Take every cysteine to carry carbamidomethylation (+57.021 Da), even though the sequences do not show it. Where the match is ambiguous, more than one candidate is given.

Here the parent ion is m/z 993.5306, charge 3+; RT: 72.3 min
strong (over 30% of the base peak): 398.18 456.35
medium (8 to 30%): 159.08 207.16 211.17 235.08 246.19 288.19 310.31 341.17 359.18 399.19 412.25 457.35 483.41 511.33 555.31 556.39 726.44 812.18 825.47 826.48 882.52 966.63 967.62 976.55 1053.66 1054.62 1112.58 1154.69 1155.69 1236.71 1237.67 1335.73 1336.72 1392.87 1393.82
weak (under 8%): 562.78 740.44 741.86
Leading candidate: SFYLPYHSAGLVGFTAITSPENAVPLVK
ID confidence: 0.99
Modified residues: none | Calculated mass: 2977.5589 Da | Precursor error: +3.7 ppm | Species: Trypanosoma brucei | Neutral mass: 2977.570 Da | Stretches of unproven order: S1-F2, P5-L11, F14-I17, P20-E21, N22-A23, V27-K28
Assignments: 246.19 (y2+) | 359.18 (y3+) | 456.35 (y4+) | 555.31 (y5+) | 740.44 (y7+) | 966.63 (y9+) | 1053.66 (y10+) | 1154.69 (y11+) | 235.08 (b2+) | 398.18 (b3+) | 511.33 (b4+) | 1236.71 (b11+) | 1335.73 (b12+) | 1392.87 (b13+) | 812.18 (b15-H2O++) | 207.16 (a2+) | 399.19 (b3+ iso1) | 457.35 (y4+ iso1) | 967.62 (y9+ iso1) | 1054.62 (y10+ iso1) | 1155.69 (y11+ iso1) | 1237.67 (b11+ iso1) | 1336.72 (b12+ iso1) | 1393.82 (b13+ iso1)

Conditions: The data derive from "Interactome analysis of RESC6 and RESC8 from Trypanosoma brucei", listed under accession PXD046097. Sample species: Trypanosoma brucei. Sample conditions: strain: procyclic form 29-13; material: mitochondrial extract; extract: streptavidin pulldown of biotinylated proteins; genotype: RESC8-TurboID, RESC14 RNAi. Protein digestion was performed with trypsin. Spectra from Orbitrap Fusion Lumos, fragmentation method HCD. Fragments were measured at unit resolution, so match them within 0.5 m/z.